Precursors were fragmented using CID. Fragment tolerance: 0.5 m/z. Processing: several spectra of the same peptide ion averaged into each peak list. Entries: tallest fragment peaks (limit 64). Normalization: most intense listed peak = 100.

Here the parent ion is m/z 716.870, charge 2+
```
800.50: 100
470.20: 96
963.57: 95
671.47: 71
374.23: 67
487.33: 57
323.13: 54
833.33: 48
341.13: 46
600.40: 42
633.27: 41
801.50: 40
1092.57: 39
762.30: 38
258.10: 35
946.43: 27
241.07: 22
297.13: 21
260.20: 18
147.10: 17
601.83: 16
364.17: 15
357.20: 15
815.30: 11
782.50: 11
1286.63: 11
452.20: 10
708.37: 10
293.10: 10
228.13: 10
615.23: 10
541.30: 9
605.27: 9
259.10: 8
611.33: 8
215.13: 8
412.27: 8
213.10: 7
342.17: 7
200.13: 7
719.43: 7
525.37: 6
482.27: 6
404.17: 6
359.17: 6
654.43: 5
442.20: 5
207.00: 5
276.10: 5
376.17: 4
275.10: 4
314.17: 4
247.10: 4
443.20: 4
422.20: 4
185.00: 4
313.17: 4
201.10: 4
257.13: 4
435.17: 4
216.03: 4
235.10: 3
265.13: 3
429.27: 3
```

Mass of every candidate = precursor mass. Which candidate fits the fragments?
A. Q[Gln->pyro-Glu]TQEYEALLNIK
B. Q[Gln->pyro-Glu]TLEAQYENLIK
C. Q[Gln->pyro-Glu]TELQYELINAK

Choice A, Q[Gln->pyro-Glu]TQEYEALLNIK.

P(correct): 0.99
Matched peaks: 800.50 y7; 470.20 b4; 963.57 y8; 671.47 y6; 374.23 y3; 487.33 y4; 323.13 b3-H2O; 833.33 b7; 341.13 b3; 600.40 y5; 633.27 b5; 801.50 y7 iso1; 1092.57 y9; 762.30 b6; 946.43 b8; 260.20 y2; 147.10 y1; 601.83 y10-H2O^2; 357.20 y3-NH3; 815.30 b7-H2O; 782.50 y7-H2O; 1286.63 b11; 452.20 b4-H2O; 615.23 b5-H2O; 605.27 a5; 213.10 b2; 482.27 y8^2; 654.43 y6-NH3; 442.20 a4; 185.00 a2; 313.17 a3